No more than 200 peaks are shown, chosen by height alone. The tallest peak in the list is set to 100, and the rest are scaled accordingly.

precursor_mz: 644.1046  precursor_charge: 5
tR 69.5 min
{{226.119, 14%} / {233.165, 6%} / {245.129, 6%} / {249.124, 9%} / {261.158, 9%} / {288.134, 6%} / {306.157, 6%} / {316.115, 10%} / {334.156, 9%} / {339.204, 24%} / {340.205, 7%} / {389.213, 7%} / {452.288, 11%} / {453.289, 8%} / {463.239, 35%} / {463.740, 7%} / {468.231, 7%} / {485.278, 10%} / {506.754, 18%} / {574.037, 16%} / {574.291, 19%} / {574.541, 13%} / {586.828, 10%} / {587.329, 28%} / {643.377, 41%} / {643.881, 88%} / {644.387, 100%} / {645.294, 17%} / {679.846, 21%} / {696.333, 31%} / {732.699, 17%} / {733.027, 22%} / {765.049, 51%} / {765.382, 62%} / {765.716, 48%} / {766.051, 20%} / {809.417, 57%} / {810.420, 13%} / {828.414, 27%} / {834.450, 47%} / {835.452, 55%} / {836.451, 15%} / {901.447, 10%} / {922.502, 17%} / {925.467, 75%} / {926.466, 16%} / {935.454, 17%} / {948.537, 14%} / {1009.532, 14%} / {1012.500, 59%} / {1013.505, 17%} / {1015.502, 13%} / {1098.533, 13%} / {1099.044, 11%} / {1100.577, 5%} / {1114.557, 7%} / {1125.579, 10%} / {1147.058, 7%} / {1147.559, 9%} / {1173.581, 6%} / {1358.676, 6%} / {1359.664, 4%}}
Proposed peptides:
1. SSGEEFWTPPDFRGQHPFVNFDHLQGGK 90%
Formula: C147H202N40O43 | Calculated mass: 3215.4849 Da | Precursor mass error: +0.5 ppm | Matched intensity: 26% | Cleavages seen: 8 of 27 | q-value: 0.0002 | Organism: Mus musculus | Order taken from the database: S1-T8, P10-H16, P17-F18, F21-L24, G26-K28
Interpreted peaks: y3 (261.158), int(GEE) (316.115), y4 (389.213), y5-NH3 (485.278), y12++ (679.846), y19+++ (732.699), y19+++ M+1 (733.027), y20+++ (765.049), y20+++ M+1 (765.382), y20+++ M+2 (765.716), y20+++ M+3 (766.051), y8 (901.447), y9 (1015.502), y19++ (1098.533), y19++ M+1 (1099.044), y10 (1114.557), y20++ (1147.058), y20++ M+1 (1147.559), y12 (1358.676)

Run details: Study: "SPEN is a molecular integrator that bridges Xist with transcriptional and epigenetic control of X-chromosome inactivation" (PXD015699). Taxonomy: Mus musculus. Experimental condition: material: nuclear extract; extract: GFP-trap immunoprecipitate. Enzyme used for proteolysis: trypsin. The spectra come from Q Exactive HF-X, and fragmentation was by HCD.